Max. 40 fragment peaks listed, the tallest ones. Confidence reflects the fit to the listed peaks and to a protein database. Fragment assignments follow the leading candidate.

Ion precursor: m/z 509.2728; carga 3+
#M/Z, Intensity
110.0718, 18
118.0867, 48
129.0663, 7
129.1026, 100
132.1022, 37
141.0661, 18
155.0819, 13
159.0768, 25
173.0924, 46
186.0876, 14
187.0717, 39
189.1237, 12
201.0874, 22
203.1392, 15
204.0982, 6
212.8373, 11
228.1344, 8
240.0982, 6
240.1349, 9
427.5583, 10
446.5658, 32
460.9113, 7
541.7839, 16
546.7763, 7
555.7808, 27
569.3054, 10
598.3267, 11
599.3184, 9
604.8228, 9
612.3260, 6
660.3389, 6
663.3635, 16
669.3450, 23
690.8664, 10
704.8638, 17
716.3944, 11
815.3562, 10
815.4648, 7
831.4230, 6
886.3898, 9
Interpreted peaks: 118.0867 y1, 189.1237 y2, 599.3184 y12(2+), 663.3635 y13(2+), 201.0874 b2, 555.7808 b10(2+), 612.3260 b11(2+), 669.3450 b13(2+), 704.8638 b14(2+), 228.1344 y3-H2O, 546.7763 b10-H2O(2+), 660.3389 b13-H2O(2+), 173.0924 a2, 186.0876 internal-GGA, 110.0718 immonium H
Peptide: AEKTKEQASHLGGAV [90%]
Modifications: none; Elemental formula: C64H108N20O23; Monoisotopic mass: 1524.7896 Da; Precursor mass error: +4.5 ppm; Cleavages seen: 6 of 14; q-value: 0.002; Source protein: Beta-synuclein (SNCB, Q16143); Location: 56-70; Order not fixed by the main ion series: A1-E2, T4-H10

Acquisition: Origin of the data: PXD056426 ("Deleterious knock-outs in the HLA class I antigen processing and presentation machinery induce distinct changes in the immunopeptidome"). Sample from Homo sapiens. Sample details: strain: HAP1; material: cultured cells; extract: HLA class I immunopeptides (W6/32 immunoprecipitation). These are peptides measured without any protease digest. Precursors were fragmented using HCD; instrument: Q Exactive HF.